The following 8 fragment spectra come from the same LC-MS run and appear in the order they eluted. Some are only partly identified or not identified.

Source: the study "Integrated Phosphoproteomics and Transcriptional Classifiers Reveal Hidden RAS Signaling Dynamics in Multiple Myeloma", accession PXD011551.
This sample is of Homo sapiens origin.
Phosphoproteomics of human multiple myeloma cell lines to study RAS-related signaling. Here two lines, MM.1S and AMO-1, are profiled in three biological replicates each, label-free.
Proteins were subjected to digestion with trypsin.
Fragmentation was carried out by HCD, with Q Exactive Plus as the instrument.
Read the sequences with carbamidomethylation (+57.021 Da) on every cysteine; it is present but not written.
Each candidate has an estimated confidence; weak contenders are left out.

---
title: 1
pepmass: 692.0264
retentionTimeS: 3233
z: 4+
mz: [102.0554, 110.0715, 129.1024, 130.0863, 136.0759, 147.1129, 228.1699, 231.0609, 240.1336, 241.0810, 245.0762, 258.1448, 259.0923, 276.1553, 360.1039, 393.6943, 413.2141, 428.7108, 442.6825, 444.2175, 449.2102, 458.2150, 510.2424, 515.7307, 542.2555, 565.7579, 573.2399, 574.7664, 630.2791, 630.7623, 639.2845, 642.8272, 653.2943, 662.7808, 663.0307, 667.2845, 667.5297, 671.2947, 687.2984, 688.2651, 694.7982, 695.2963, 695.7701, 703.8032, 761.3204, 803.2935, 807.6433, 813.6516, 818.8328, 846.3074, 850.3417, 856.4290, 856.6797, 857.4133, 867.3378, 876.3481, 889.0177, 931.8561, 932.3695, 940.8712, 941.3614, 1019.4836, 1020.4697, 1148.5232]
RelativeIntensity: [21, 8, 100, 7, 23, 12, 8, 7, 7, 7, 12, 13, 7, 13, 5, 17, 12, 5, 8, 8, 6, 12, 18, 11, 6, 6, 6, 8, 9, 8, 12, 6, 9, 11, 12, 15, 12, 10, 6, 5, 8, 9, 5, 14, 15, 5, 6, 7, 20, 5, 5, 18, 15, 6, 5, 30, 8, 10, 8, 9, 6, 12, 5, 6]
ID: not identified

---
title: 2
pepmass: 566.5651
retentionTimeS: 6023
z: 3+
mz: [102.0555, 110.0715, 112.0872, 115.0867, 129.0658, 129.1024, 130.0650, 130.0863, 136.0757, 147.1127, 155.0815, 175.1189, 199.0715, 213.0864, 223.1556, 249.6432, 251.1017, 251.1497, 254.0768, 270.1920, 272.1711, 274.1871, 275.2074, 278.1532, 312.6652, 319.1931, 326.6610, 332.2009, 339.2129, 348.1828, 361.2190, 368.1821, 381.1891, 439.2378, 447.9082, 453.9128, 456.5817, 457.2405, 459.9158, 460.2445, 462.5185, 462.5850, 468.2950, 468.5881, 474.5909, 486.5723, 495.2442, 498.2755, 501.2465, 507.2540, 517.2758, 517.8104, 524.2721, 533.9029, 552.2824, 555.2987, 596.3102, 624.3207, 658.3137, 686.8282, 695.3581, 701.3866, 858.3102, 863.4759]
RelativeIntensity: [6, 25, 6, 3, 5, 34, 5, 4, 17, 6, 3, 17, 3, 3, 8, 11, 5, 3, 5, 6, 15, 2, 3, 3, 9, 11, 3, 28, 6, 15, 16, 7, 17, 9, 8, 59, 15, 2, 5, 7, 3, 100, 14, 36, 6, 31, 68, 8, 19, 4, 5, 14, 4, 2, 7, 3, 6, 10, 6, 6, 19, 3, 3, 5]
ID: RLS[Phospho]STS[Phospho]LAS[Phospho]GHSVR
Match confidence: 30%
Not ruled out: RLS[Phospho]S[Phospho]TSLAS[Phospho]GHSVR [20%]; RLS[Phospho]ST[Phospho]SLAS[Phospho]GHSVR [15%]; RLSS[Phospho]TS[Phospho]LAS[Phospho]GHSVR [10%]; something else [25%]
Fragment ions under the best match: immonium H 110.0715 | immonium R-NH3 112.0872 | y1 175.1189 | y4++ 249.6432 | b2 270.1920 | y2 274.1871 | y5++ 278.1532 | y6-H3PO4++ 312.6652 | b3-H3PO4 339.2129 | y7-H3PO4++ 348.1828 | y3 361.2190 | y4 498.2755 | precursor-H3PO4+++ 533.9029 | y5 555.2987 | y6-H3PO4 624.3207 | y7-H3PO4 695.3581

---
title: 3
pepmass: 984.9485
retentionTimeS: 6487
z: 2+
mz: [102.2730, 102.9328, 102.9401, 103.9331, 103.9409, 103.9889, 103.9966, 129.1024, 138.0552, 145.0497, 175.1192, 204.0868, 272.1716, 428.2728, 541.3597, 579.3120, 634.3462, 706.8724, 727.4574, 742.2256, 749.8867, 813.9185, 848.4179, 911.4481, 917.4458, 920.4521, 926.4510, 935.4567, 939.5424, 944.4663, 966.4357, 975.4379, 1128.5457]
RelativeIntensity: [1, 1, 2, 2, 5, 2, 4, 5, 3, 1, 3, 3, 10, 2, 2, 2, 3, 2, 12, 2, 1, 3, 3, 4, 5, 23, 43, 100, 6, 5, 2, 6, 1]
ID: SSS[Phospho]QSGSGPSSPDSVLRPR via the M+1 peak
Match confidence: 55%
Not ruled out: S[Phospho]SSQSGSGPSSPDSVLRPR via the M+1 peak [30%]; SS[Phospho]SQSGSGPSSPDSVLRPR via the M+1 peak [15%]
Fragment ions under the best match: y1 175.1192 | y2 272.1716 | y3 428.2728 | y4 541.3597 | y12++ 634.3462 | y6 727.4574 | y15++ 749.8867 | y16++ 813.9185 | y17-H3PO4++ 848.4179 | precursor-H3PO4++ 935.4567 | y8 939.5424 | precursor-H2O++ 975.4379

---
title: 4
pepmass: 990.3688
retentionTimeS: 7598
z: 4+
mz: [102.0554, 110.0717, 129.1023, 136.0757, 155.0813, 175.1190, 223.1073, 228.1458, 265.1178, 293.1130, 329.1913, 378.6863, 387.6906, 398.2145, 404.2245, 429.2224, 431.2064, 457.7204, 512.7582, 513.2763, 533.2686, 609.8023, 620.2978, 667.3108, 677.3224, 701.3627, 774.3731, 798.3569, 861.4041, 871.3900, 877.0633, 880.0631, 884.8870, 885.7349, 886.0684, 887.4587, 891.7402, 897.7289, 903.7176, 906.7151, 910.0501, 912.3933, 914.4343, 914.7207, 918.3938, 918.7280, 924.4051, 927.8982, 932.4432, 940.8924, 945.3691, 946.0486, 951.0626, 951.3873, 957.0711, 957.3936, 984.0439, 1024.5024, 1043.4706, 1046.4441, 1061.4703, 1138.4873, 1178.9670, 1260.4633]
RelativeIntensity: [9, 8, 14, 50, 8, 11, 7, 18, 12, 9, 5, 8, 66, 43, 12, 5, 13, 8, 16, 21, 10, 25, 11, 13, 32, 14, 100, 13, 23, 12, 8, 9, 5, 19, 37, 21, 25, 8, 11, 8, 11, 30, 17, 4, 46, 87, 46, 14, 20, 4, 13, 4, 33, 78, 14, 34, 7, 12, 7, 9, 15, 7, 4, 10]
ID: EYGS[Phospho]QEGKHDYDDSSEEQS[Phospho]AEDSYEASPGSETQR via the M+1 peak
Match confidence: 20%
Not ruled out: EYGSQEGKHDYDDS[Phospho]SEEQS[Phospho]AEDSYEASPGSETQR via the M+1 peak [10%]; EYGSQEGKHDYDDSS[Phospho]EEQS[Phospho]AEDSYEASPGSETQR via the M+1 peak [10%]; EYGS[Phospho]QEGKHDYDDS[Phospho]SEEQSAEDSYEASPGSETQR via the M+1 peak [10%]; something else [50%]
Fragment ions under the best match: a1 102.0554 | immonium H 110.0717 | immonium Y 136.0757 | y1 175.1190 | a2 265.1178 | b2 293.1130 | y7-H2O++ 378.6863 | y7++ 387.6906 | y3 404.2245 | y8++ 431.2064 | y9-H2O++ 457.7204 | y4 533.2686 | y5 620.2978 | y6 677.3224 | y7 774.3731 | y8 861.4041 | y17-H3PO4++ 912.3933 | y9-H2O 914.4343 | y9 932.4432 | y10-H2O 1043.4706

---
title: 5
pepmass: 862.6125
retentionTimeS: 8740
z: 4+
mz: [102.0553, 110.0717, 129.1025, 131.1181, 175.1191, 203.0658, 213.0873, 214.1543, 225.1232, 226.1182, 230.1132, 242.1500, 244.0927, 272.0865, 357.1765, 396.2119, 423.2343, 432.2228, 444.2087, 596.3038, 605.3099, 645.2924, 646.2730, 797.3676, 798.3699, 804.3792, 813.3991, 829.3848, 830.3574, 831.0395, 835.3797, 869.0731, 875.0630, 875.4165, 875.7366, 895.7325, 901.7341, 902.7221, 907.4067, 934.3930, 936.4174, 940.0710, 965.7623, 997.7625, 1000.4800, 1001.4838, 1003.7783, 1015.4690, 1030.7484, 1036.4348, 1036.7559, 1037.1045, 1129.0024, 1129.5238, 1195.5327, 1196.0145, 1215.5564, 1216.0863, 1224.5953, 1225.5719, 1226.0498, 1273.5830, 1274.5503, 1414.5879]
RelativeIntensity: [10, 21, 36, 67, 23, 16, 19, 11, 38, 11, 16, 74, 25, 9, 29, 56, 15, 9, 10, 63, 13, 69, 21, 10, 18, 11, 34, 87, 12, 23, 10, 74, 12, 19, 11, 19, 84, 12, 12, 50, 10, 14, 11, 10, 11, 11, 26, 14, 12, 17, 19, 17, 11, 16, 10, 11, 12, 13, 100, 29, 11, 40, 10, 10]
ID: LQDSSDPDTGSEEEGSSRLS[Phospho]PPHS[Phospho]PRDFTR via the M+1 peak
Match confidence: 30%
Not ruled out: LQDSSDPDTGS[Phospho]EEEGSSRLSPPHS[Phospho]PRDFTR via the M+1 peak [25%]; LQDSSDPDTGSEEEGS[Phospho]SRLSPPHS[Phospho]PRDFTR via the M+1 peak [15%]; LQDSSDPDTGSEEEGSS[Phospho]RLSPPHS[Phospho]PRDFTR via the M+1 peak [10%]; something else [20%]
Fragment ions under the best match: immonium E 102.0553 | immonium H 110.0717 | y1 175.1191 | a2 214.1543 | b2-NH3 225.1232 | b2 242.1500 | b3 357.1765 | y6++ 396.2119 | y3 423.2343 | b4 444.2087 | y10-H3PO4++ 596.3038 | y10++ 645.2924 | b6 646.2730 | y24+++ 934.3930 | y27+++ 1030.7484 | y21-H3PO4++ 1195.5327 | b23-H3PO4++ 1196.0145

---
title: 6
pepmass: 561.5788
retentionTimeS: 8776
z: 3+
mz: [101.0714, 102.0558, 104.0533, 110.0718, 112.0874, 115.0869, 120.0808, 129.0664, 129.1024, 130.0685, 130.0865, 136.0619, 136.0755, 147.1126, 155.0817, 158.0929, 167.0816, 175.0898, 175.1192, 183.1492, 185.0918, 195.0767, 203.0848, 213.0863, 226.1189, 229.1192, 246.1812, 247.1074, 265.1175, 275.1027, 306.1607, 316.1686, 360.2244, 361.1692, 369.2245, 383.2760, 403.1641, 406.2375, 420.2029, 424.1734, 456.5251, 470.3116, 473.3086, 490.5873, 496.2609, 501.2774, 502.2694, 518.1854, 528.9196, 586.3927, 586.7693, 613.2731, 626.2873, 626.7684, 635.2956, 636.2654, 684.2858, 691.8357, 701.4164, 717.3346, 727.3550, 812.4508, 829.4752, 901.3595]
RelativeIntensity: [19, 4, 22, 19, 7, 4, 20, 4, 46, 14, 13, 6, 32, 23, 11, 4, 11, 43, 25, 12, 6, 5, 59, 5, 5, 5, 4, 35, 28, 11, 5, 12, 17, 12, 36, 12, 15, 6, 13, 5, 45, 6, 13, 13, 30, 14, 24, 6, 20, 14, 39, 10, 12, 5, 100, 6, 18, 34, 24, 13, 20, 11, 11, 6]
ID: RILSQS[Phospho]TDS[Phospho]LNMR via the M+2 peak
Match confidence: 40%
Not ruled out: RILSQST[Phospho]DS[Phospho]LNMR via the M+2 peak [30%]; RILSQS[Phospho]T[Phospho]DSLNMR via the M+2 peak [5%]; something else [25%]
Fragment ions under the best match: immonium Q 101.0714 | immonium M 104.0533 | immonium R-NH3 112.0874 | y1-NH3 158.0929 | y1 175.1192 | y2 306.1607 | b3 383.2760 | y3 420.2029 | b4 470.3116 | y6-H3PO4 717.3346

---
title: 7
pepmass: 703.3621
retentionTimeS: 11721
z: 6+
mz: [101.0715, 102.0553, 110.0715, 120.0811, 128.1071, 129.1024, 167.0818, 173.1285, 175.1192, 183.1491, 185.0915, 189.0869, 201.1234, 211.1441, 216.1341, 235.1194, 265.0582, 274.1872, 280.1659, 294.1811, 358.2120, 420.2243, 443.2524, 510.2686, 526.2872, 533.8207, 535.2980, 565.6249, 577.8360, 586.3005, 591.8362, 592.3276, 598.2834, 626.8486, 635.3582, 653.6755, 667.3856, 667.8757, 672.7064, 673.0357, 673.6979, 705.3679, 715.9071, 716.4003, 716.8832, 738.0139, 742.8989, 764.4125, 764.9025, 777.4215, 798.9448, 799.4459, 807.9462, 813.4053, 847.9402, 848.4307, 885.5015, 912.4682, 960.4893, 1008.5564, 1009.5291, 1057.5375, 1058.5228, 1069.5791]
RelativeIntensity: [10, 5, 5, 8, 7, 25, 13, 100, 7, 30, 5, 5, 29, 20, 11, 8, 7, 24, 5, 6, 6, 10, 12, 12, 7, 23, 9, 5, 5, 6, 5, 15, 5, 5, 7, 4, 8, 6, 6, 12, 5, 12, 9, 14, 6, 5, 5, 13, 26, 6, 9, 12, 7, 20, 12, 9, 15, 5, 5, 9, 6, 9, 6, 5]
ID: TVPLFPHPPVPSLSTSESKPPPQPS[Phospho]PPTS[Phospho]PVRTPLEVR via the M+2 peak
Match confidence: 75%
Not ruled out: TVPLFPHPPVPSLSTSESKPPPQPS[Phospho]PPT[Phospho]SPVRTPLEVR via the M+2 peak [10%]; something else [15%]
Fragment ions under the best match: immonium Q 101.0715 | immonium E 102.0553 | immonium H 110.0715 | immonium F 120.0811 | internal PS-H2O 167.0818 | a2 173.1285 | y1 175.1192 | internal PL-CO 183.1491 | internal PS 185.0915 | internal ST 189.0869 | b2 201.1234 | internal PL 211.1441 | internal SK 216.1341 | internal PH 235.1194 | internal PS[Phospho] 265.0582 | y2 274.1872 | b3-H2O 280.1659 | internal PPV 294.1811 | internal PLF 358.2120 | internal PPPQ 420.2243 | y13+++ 510.2686 | y9++ 533.8207 | b11++ 591.8362 | internal PLFPH 592.3276 | y15+++ 598.2834 | b12++ 635.3582 | y12-H3PO4++ 667.3856 | y13-H3PO4++ 715.9071 | y19+++ 738.0139 | y13++ 764.9025 | y15-H3PO4++ 847.9402 | b27+++ 960.4893 | y19-H3PO4++ 1057.5375

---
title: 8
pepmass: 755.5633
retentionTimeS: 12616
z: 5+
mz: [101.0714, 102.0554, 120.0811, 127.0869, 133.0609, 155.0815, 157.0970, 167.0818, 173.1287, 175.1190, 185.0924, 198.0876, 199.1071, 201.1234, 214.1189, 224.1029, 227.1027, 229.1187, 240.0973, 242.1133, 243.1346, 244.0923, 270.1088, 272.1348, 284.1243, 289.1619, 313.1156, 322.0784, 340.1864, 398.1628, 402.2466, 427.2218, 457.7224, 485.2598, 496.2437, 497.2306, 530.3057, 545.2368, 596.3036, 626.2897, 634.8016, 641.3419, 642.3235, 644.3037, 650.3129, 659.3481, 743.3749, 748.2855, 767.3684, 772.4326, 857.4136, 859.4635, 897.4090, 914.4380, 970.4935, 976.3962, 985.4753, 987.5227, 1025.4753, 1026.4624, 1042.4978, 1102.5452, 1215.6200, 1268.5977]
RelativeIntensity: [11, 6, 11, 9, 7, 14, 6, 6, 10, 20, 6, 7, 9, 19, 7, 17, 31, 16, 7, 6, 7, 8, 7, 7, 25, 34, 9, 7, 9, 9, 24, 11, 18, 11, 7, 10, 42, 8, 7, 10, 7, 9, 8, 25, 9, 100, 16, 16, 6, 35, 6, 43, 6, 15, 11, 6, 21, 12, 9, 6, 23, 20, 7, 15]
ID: FPGDQVVNGAGPELSTGPS[Phospho]PGSPTLDIDQSIEQLNR via the M+1 peak
Match confidence: 50%
Not ruled out: FPGDQVVNGAGPELSTGPSPGS[Phospho]PTLDIDQSIEQLNR via the M+1 peak [30%]; FPGDQVVNGAGPELS[Phospho]TGPSPGSPTLDIDQSIEQLNR via the M+1 peak [5%]; FPGDQVVNGAGPELST[Phospho]GPSPGSPTLDIDQSIEQLNR via the M+1 peak [5%]
Fragment ions under the best match: immonium Q 101.0714 | immonium E 102.0554 | immonium F 120.0811 | internal PG-CO 127.0869 | internal PG 155.0815 | internal SP-CO 157.0970 | internal SP-H2O 167.0818 | internal LS-CO 173.1287 | y1 175.1190 | internal SP 185.0924 | internal PT 199.1071 | internal LS 201.1234 | internal VN 214.1189 | internal PGS-H2O 224.1029 | internal PE 227.1027 | internal LD 229.1187 | internal PGS 242.1133 | internal EL 243.1346 | internal DQ 244.0923 | internal PGD 270.1088 | y2-NH3 272.1348 | internal GPE 284.1243 | y2 289.1619 | internal GPS[Phospho] 322.0784 | internal PEL 340.1864 | y3 402.2466 | internal PELS 427.2218 | y8-H2O++ 485.2598 | y4 530.3057 | b5 545.2368 | internal PGDQVV 596.3036 | b6-H2O 626.2897 | y5-H2O 641.3419 | y5-NH3 642.3235 | b6 644.3037 | y5 659.3481 | b7 743.3749 | y6 772.4326 | b8 857.4136 | y7 859.4635 | b9-NH3 897.4090 | b9 914.4380 | y8-NH3 970.4935 | b10 985.4753 | y8 987.5227 | y18++ 1025.4753 | b11 1042.4978 | y9 1102.5452 | b13 1268.5977